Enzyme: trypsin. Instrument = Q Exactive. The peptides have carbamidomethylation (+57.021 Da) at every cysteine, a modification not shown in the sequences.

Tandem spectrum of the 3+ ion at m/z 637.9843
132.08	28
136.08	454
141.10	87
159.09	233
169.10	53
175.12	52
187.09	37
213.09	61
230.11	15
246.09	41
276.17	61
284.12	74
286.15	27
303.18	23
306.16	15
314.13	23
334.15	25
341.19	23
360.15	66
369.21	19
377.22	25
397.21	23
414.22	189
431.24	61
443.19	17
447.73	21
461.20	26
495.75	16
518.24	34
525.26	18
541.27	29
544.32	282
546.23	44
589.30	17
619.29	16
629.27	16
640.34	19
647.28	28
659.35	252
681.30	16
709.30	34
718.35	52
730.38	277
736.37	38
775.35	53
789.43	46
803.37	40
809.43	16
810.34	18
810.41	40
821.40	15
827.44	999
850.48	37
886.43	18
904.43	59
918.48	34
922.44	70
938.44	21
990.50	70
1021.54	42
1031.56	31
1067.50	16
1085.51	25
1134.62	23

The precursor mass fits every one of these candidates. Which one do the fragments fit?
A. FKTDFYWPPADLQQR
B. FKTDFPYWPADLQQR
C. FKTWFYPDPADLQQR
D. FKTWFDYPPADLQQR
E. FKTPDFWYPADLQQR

E = FKTPDFWYPADLQQR. A count of matched b and y ions gives 11 for A, 12 for B, 11 for C, 11 for D and 16 for E.

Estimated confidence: 0.99
Peak assignments:
* 136.08 = imm(Y)
* 141.10 = int. PA-CO
* 159.09 = imm(W)
* 169.10 = int. PA
* 175.12 = y1
* 213.09 = int. PD
* 276.17 = b2
* 284.12 = int. PAD
* 286.15 = y2-NH3
* 303.18 = y2
* 306.16 = int. FW-CO
* 314.13 = int. TPD
* 334.15 = int. FW
* 360.15 = int. PDF
* 377.22 = b3
* 397.21 = int. PADL
* 414.22 = y7++
* 431.24 = y3
* 461.20 = int. TPDF
* 495.75 = y8++
* 518.24 = int. WYPA
* 525.26 = int. PADLQ
* 544.32 = y4
* 546.23 = int. PDFW
* 589.30 = b5
* 659.35 = y5
* 709.30 = int. PDFWY
* 718.35 = b6-H2O
* 730.38 = y6
* 736.37 = b6
* 809.43 = y7-H2O
* 810.41 = y7-NH3
* 827.44 = y7
* 904.43 = b7-H2O
* 922.44 = b7
* 990.50 = y8
* 1067.50 = b8-H2O
* 1085.51 = b8
Likely also present: HFATFGNLSTSAAILGNPLVAEHGK (4+, m/z 638.84): y3 341.19, y5 541.27, y6 640.34, b7 775.35, y8 850.48, y10 1021.54, y11 1134.62